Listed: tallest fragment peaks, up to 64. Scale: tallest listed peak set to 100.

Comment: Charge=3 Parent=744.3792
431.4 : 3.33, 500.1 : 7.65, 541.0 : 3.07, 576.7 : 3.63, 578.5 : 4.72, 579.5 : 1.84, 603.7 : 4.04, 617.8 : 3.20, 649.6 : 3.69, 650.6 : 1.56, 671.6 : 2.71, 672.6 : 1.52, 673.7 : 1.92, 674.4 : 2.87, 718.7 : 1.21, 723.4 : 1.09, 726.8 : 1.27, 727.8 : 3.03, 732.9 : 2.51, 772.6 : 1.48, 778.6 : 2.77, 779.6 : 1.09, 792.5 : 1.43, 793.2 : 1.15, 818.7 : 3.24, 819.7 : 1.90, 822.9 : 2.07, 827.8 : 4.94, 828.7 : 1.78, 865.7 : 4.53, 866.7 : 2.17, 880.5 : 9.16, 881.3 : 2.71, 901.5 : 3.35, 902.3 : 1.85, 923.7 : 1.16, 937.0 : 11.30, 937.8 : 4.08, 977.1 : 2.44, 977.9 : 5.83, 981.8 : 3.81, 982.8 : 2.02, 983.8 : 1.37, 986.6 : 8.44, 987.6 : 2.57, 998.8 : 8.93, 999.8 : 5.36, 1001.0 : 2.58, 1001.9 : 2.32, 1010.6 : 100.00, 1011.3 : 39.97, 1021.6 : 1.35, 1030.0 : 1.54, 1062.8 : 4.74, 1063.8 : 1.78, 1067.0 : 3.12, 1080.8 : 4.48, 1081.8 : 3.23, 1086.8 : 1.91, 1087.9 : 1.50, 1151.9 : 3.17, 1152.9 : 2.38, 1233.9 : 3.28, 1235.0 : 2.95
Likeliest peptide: M(+15.99)LPSLLFYVASQSEAFQQR
Reliability: almost certain, 99%
PTMs: oxidation on M1
Molecular formula: C101H155N25O30S
Precursor mass error: +2.9 ppm
Share of listed intensity explained: 18%
Backbone bonds with an ion: 9 of 18
Annotated peaks: 431.4: y3; 578.5: y4; 579.5: y4 isotope; 649.6: y5; 650.6: y5 isotope; 671.6: b6; 672.6: b6 isotope; 727.8: b13++; 778.6: y6; 779.6: y6 isotope; 827.8: b15++; 865.7: y7; 866.7: y7 isotope; 937.0: y16++; 981.8: b8; 982.8: b8 isotope; 1151.9: b10; 1152.9: b10 isotope

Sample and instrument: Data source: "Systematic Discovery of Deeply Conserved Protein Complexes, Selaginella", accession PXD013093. Sample organism: Selaginella moellendorffii. Experimental condition: run type: fraction series; material: green tissue; extract: native protein extract, size exclusion chromatography; fraction: SEC fraction 23. Proteins were subjected to digestion with trypsin. Tandem mass spectra were obtained on Orbitrap Fusion Lumos. Fragment tolerance: 0.5 m/z.